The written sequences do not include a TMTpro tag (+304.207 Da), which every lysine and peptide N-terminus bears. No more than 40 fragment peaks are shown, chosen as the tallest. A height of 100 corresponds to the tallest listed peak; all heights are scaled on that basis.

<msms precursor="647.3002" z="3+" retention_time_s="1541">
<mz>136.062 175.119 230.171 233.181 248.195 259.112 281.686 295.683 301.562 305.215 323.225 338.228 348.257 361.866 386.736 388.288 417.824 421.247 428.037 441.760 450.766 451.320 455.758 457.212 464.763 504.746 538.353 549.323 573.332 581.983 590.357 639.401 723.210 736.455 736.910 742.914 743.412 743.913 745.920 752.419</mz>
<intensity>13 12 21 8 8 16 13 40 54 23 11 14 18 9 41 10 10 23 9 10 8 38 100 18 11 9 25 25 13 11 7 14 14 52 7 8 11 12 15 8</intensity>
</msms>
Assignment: REIS(+79.97)S(+79.97)S(+79.97)PTSK
Conf.: 0.99
Also possible: n/a
Modified residues: phosphorylation on S4, phosphorylation on S5 and phosphorylation on S6 | Calculated monoisotopic mass: 1938.8751 Da | Error: +1.9 ppm | Matched intensity: 33% | Cleavages seen: 5 of 9 | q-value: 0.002 | Source protein: Serine/arginine repetitive matrix protein 2 (Srrm2, Q8BTI8) | Residues: 449-458 | Protein's organism: Mus musculus | Neutral mass: 1938.879 Da
Peaks accounted for: 295.683 -> b2(2+); 305.215 -> intact tag; 386.736 -> b4-H3PO4(2+); 451.320 -> y1; 538.353 -> y2; 573.332 -> b2-NH3; 590.357 -> b2; 639.401 -> y3; 736.455 -> y4

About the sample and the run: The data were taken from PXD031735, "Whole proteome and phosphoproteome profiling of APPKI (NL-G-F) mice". Species: Mus musculus. Recorded for this sample: material: brain. Enzyme used for proteolysis: trypsin. The fragmentation method was HCD, and the measurements were made on Q Exactive HF.